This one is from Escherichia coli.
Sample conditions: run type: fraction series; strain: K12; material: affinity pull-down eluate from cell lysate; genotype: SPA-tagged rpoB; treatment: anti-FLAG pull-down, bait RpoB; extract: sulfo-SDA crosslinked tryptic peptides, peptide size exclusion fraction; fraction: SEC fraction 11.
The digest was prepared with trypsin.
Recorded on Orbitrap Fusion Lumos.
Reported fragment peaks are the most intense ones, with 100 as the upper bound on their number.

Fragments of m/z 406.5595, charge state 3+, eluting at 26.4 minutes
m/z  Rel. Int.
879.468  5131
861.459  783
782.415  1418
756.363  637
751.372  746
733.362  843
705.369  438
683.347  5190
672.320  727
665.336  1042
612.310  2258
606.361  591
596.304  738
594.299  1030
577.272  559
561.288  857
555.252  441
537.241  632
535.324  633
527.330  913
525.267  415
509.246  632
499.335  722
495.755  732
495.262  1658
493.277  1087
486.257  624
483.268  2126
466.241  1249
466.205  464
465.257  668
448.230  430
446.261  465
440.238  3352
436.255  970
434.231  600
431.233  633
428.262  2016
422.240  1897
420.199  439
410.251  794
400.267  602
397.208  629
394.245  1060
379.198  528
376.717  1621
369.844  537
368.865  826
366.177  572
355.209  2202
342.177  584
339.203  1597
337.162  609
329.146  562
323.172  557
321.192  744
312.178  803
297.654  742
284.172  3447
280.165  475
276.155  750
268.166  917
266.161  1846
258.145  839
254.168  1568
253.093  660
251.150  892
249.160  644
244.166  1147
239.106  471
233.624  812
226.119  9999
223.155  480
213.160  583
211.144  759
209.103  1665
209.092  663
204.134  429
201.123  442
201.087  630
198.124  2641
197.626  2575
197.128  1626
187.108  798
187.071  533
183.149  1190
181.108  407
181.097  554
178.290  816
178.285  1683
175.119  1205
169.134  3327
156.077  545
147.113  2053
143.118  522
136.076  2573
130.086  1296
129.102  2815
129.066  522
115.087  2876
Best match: LPQPVAEQAHK (prob. 0.99)
Modifications: none; Calculated monoisotopic mass: 1216.6564 Da; Precursor error: +0.2 ppm; Intensity explained: 47%; Cleavages seen: 10 of 10; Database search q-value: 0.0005; Species: Escherichia coli; Precursor neutral mass: 1216.657 Da
Marked peaks:
  129.102 y1-H2O
  130.086 y1-NH3
  147.113 y1
  183.149 a2
  211.144 b2
  233.624 y4-NH3²⁺
  266.161 y2-H2O
  268.166 internal PVA
  284.172 y2
  297.654 y5-H2O²⁺
  321.192 b3-H2O
  323.172 internal PQP
  329.146 internal AEQ
  337.162 internal QAH
  339.203 b3
  342.177 y6²⁺
  355.209 y3
  368.865 y10³⁺
  397.208 internal PVAE
  422.240 internal PQPV
  431.233 y8-H2O²⁺
  436.255 b4
  440.238 y8²⁺
  465.257 y4-H2O
  466.205 internal EQAH
  466.241 y4-NH3
  483.268 y4
  493.277 internal PQPVA
  495.262 y9-H2O²⁺
  495.755 y9-NH3²⁺
  525.267 internal PVAEQ
  535.324 b5
  594.299 y5-H2O
  596.304 internal PVAEQA
  606.361 b6
  612.310 y5
  665.336 y6-H2O
  683.347 y6
  782.415 y7
  861.459 y8-H2O
  879.468 y8